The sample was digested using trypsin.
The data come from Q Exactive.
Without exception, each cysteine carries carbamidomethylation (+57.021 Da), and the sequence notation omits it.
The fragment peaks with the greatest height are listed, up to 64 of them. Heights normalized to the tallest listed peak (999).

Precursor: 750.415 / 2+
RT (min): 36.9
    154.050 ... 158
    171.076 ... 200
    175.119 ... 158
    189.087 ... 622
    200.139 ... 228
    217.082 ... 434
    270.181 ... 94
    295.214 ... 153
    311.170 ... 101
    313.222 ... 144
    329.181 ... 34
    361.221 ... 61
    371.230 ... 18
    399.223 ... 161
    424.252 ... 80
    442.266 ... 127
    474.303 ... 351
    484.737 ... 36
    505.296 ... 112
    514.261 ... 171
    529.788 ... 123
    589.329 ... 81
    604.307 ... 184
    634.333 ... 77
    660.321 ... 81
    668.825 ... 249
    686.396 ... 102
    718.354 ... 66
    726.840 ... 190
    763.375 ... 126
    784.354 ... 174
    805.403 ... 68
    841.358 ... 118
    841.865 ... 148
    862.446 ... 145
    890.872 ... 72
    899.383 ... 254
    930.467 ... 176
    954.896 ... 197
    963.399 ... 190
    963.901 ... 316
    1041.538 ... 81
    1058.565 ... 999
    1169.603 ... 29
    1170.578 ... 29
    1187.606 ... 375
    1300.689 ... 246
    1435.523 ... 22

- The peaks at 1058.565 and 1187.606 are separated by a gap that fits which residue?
  Here the gap is 129.041, a match for glutamate (E) with its residue mass of 129.043.

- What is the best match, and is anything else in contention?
  AKIEPVVEEMRAK, probability 99%

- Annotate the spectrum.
  200.139,b2+
295.214,b3-H2O+
313.222,b3+
371.230,int KIE
424.252,b4-H2O+
442.266,b4+
505.296,y4+
529.788,y9++
634.333,y5+
763.375,y6+
862.446,y7+
1041.538,y9-NH3+
1058.565,y9+
1169.603,y10-H2O+
1170.578,y10-NH3+
1187.606,y10+
1300.689,y11+

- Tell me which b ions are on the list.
  b2, b3 and b4.

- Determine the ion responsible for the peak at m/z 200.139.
  The peak at m/z 200.139 is assigned to b2+, which represents the first 2 residues (AK), charge 1+.